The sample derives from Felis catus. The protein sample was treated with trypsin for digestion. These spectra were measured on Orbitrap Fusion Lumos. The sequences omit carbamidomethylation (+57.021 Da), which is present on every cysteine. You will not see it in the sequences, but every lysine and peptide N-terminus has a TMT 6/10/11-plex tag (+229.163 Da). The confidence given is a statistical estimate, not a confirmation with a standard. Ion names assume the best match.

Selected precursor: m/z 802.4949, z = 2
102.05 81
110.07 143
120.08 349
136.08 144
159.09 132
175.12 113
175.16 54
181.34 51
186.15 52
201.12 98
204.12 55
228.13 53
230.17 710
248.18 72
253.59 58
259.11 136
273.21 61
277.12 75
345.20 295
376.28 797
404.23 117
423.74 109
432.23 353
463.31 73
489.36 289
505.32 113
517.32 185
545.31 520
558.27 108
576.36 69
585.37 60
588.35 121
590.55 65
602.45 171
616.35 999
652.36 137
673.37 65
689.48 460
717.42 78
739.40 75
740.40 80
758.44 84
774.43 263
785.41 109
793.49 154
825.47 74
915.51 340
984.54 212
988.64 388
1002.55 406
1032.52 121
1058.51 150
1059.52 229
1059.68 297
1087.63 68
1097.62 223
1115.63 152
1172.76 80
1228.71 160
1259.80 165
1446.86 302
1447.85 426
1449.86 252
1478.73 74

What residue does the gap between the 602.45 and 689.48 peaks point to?
The residue mass of serine (S) is 87.03, which matches the gap of 87.03.

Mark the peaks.
159.09: immonium W
201.12: internal-SL
230.17: intact tag
345.20: b1
376.28: y1
404.23: a2
432.23: b2
489.36: y2
517.32: a3
545.31: b3
588.35: a4
602.45: y3
616.35: b4
689.48: y4
793.49: p-H2O^2+
915.51: b6
984.54: b7-H2O
988.64: y6
1002.55: b7
1059.68: y7
1087.63: a8
1097.62: b8-H2O
1115.63: b8
1172.76: y8
1228.71: b9
1259.80: y9

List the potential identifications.
* DSLAWLSLIK, 99%

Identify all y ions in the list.
y1, y2, y3, y4, y6, y7, y8 and y9.

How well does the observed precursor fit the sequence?
The error is +0.1 ppm relative to the theoretical m/z of 802.4948.

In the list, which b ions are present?
b1, b2, b3, b4, b6, b7, b8 and b9.

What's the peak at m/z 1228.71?
Peak at m/z 1228.71, assigned b9: the first 9 residues (DSLAWLSLI), charge 1+.